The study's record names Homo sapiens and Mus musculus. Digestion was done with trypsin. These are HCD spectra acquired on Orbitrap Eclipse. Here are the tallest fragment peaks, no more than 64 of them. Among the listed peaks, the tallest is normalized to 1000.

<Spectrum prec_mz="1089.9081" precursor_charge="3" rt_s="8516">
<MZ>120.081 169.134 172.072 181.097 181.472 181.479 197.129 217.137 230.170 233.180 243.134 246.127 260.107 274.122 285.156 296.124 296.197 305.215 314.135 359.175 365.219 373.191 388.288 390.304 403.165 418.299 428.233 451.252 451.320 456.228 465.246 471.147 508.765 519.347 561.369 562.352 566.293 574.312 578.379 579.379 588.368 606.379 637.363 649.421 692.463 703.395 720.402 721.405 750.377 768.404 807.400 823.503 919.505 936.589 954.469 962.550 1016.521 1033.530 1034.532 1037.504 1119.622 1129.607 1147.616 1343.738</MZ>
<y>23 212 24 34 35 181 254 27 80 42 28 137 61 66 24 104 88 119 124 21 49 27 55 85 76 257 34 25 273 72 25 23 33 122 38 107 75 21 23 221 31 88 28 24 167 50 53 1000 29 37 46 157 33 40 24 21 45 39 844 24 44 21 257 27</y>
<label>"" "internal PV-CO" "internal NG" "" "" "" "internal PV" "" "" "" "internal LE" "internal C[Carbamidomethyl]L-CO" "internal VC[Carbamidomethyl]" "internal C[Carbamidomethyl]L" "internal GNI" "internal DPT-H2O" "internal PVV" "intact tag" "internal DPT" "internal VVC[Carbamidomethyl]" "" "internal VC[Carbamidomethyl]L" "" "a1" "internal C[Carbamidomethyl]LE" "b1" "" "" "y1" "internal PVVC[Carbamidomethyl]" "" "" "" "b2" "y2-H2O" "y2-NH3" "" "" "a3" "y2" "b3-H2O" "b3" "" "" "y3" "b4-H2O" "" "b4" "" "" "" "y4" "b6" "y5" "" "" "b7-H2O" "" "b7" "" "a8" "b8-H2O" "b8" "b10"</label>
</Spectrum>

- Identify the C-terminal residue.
  Lysine (K)

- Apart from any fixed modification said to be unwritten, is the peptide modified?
  Yes. Mods: a TMTpro tag on the N-terminus, carbamidomethylation on C12 and a TMTpro tag on K24.

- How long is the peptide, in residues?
  It has 24 residues.

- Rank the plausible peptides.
  1) [TMTpro]-LTSDPTDIPVVC[Carbamidomethyl]LESDNGNIMIQK[TMTpro] | high

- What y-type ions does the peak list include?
  y1, y2, y3, y4 and y5.